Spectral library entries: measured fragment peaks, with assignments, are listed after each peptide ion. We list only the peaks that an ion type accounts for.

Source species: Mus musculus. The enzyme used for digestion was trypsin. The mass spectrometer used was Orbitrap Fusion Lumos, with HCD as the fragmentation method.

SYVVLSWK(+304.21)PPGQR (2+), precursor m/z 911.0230
(136.076, 0.10) "immonium Y"
(171.149, 0.08) "int. VV-CO"
(175.119, 0.25) "y1"
(199.144, 0.08) "int. VV"
(223.108, 0.62) "a2"
(251.103, 0.98) "b2"
(305.215, 0.32) "whole tag"
(332.161, 0.08) "b3-H2O"
(350.172, 0.80) "b3"
(440.227, 0.06) "y4-NH3"
(449.241, 0.25) "b4"
(457.252, 0.16) "y4"
(537.278, 0.41) "y5-NH3"
(554.305, 1.00) "y5"
(586.852, 0.06) "y7++"
(630.366, 0.22) "y8++"
(686.905, 0.07) "y9++"
(706.422, 0.15) "int. SWK(+304.21)"
(736.434, 0.07) "y10++"
(986.608, 0.30) "y6"
(1172.686, 0.26) "y7"
(1259.719, 0.78) "y8"
(1267.746, 0.06) "b8"
(1372.797, 0.46) "y9"
(1471.869, 0.20) "y10"
Estimated probability: 0.99

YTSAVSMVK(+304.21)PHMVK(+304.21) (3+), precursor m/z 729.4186
(136.076, 0.40) "immonium Y"
(237.124, 0.25) "a2"
(247.108, 0.17) "b2-H2O"
(265.119, 0.17) "b2"
(305.215, 0.38) "whole tag"
(334.140, 0.35) "b3-H2O"
(405.177, 0.19) "b4-H2O"
(451.321, 0.62) "y1"
(458.274, 0.13) "y5++"
(550.390, 0.35) "y2"
(674.426, 0.24) "y6++"
(681.429, 0.41) "y3"
(723.959, 0.12) "y7++"
(750.452, 0.35) "int. SMVK(+304.21)"
(818.490, 0.25) "y4"
(832.998, 0.30) "y9++"
(882.534, 0.13) "y10++"
(915.542, 1.00) "y5"
Estimated probability: 0.99